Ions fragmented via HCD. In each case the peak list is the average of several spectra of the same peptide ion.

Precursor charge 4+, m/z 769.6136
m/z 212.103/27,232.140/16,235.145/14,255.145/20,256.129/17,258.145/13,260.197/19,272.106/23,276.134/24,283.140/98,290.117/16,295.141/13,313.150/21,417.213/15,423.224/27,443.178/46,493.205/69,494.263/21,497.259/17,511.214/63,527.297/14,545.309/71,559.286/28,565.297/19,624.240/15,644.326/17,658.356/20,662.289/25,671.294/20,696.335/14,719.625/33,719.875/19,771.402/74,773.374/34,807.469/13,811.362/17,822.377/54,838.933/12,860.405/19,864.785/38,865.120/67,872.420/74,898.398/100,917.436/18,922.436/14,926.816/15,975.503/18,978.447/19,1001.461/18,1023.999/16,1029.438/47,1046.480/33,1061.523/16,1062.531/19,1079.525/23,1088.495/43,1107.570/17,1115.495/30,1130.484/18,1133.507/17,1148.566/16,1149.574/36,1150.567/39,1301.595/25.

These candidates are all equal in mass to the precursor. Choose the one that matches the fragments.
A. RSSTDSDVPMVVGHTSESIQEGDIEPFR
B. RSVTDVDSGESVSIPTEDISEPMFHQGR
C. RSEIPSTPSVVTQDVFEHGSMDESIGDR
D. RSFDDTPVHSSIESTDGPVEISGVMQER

B

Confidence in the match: 99%
Labelled peaks:
232.140 y2
443.178 int(PTED)
497.259 y4
559.286 b5
644.326 y5
658.356 b6
773.374 b7
822.377 y14^2+
860.405 b8
872.420 y7
917.436 b9
922.436 y16^2+
1001.461 y8
1029.438 b10-NH3
1046.480 b10
1088.495 y9
1115.495 b11-H2O
1133.507 b11
1301.595 b13-H2O